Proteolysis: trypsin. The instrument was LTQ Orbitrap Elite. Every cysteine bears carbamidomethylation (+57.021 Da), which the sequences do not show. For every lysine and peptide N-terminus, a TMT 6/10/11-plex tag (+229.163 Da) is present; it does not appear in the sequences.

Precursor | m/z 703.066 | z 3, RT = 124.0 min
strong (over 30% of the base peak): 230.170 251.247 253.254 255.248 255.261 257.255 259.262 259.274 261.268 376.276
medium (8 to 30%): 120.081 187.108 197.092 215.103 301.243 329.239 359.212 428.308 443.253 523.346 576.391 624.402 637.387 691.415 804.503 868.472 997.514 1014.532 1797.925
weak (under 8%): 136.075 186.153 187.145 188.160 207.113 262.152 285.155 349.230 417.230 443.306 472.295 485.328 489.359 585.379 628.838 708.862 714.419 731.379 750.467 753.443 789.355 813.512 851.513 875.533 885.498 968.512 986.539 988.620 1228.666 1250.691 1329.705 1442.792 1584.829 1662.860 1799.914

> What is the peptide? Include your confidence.
VVGREDELETLNFK (very high)

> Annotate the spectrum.
120.081 -> imm(F) | 230.170 -> whole tag | 301.243 -> a1 | 329.239 -> b1 | 376.276 -> y1 | 428.308 -> b2 | 443.253 -> b6 2+ | 485.328 -> b3 | 523.346 -> y2 | 624.402 -> b4-NH3 | 628.838 -> b9 2+ | 637.387 -> y3 | 750.467 -> y4 | 753.443 -> b5-NH3 | 851.513 -> y5 | 868.472 -> b6-NH3 | 885.498 -> b6 | 997.514 -> b7-NH3 | 1014.532 -> b7 | 1584.829 -> b12 | 1662.860 -> y12-NH3

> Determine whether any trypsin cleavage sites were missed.
Yes, 1; the enzyme did not cut after R4.

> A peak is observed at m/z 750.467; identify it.
m/z 750.467 corresponds to y4, i.e. the last 4 residues (LNFK), charge 1+.

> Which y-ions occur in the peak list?
y1, y2, y3, y4 and y5.

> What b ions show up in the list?
b1, b2, b3, b6, b7, b9 and b12.